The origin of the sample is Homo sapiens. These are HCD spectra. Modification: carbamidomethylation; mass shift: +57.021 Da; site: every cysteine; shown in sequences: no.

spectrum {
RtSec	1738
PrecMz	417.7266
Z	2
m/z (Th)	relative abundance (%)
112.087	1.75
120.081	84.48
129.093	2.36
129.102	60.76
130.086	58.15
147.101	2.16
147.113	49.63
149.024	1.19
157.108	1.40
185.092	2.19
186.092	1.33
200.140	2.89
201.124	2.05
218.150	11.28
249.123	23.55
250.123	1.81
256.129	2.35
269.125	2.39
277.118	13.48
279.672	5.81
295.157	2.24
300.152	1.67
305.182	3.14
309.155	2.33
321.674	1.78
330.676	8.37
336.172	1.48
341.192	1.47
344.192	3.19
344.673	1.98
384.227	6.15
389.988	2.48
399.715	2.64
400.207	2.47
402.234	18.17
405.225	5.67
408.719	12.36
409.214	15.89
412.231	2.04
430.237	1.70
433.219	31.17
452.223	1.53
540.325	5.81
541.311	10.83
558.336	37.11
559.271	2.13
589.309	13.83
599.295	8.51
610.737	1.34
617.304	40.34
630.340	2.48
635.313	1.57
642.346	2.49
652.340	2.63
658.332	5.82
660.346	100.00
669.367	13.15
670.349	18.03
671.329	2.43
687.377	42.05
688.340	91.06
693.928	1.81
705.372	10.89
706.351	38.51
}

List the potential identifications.
FERPSAK
Confidence: 99%
Close rivals: none in contention

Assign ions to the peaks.
imm. R-NH3 at 112.087, imm. F at 120.081, y1-H2O at 129.102, y1-NH3 at 130.086, y1 at 147.113, internal PS at 185.092, y2-H2O at 200.140, y2-NH3 at 201.124, y2 at 218.150, a2 at 249.123, internal PSA at 256.129, b2 at 277.118, y5²⁺ at 279.672, b5-H2O²⁺ at 300.152, y3 at 305.182, b5²⁺ at 309.155, internal RPS at 341.192, y6²⁺ at 344.192, b6²⁺ at 344.673, y4-H2O at 384.227, y4 at 402.234, a3 at 405.225, prec-H2O²⁺ at 408.719, prec-NH3²⁺ at 409.214, internal RPSA at 412.231, b3 at 433.219, y5-H2O at 540.325, y5-NH3 at 541.311, y5 at 558.336, a5 at 589.309, b5-H2O at 599.295, b5 at 617.304, a6 at 660.346, y6-H2O at 669.367, y6-NH3 at 670.349, y6 at 687.377, b6 at 688.340

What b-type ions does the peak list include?
b2, b3, b5 and b6.